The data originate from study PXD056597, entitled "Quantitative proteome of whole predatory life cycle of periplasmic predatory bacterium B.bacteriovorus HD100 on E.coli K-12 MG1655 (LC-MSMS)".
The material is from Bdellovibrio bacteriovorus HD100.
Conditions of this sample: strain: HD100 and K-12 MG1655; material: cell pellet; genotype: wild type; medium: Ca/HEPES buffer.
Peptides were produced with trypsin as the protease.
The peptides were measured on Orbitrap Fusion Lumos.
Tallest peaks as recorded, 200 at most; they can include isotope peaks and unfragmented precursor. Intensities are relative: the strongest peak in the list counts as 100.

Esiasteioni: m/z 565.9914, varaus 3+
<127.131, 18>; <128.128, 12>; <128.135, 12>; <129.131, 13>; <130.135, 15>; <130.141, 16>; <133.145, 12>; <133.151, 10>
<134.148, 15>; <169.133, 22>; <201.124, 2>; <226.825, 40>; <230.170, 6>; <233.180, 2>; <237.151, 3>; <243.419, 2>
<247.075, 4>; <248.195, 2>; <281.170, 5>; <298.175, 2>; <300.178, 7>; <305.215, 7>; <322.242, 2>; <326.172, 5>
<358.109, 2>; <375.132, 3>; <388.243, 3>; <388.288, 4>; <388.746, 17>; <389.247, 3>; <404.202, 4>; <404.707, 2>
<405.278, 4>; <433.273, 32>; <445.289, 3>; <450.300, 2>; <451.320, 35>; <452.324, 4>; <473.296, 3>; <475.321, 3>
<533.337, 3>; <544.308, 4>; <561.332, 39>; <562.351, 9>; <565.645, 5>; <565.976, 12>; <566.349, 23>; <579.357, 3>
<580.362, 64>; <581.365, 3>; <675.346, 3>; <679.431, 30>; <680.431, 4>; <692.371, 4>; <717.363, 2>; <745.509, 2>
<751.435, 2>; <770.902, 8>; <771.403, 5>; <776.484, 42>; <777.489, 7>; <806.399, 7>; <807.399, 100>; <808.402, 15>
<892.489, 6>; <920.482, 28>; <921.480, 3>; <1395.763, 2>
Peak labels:
  451.320 y1
  580.362 y2
  679.431 y3
  776.484 y4
  388.746 y4²⁺
  445.289 y5²⁺
  433.273 b1
  561.332 b2
  692.371 b3
  807.399 b4
  920.482 b5
  562.351 y2-H2O
  544.308 b2-NH3
  675.346 b3-NH3
  405.278 a1
  533.337 a2
  892.489 a5
  247.075 internal-MD
  326.172 internal-DLP
  375.132 internal-QMD
  305.215 cleaved tag
  127.131 tag reporter
  128.128 tag reporter
  128.135 tag reporter
  129.131 tag reporter
  130.135 tag reporter
  130.141 tag reporter
  133.145 tag reporter
  133.151 tag reporter
  134.148 tag reporter
  389.247 y4²⁺ M+1
  452.324 y1 M+1
  581.365 y2 M+1
  680.431 y3 M+1
  777.489 y4 M+1
  808.402 b4 M+1
  921.480 b5 M+1
Putative peptide: (tmtpro)-QQMDLPVEK(tmtpro) [0.99]
Chemical formula: C62[13C]14H128N14[15N]4O22S | Calculated mass: 1694.9522 Da | Backbone bonds with an ion: 8 of 8 | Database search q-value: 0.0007 | Source protein: ABC transporter ATP-binding protein (Bd0995, Q6MP69) | Residues: 402-410 | Taxon: Bdellovibrio bacteriovorus | Measured neutral mass: 1694.952 Da | Order not fixed by the main ion series: none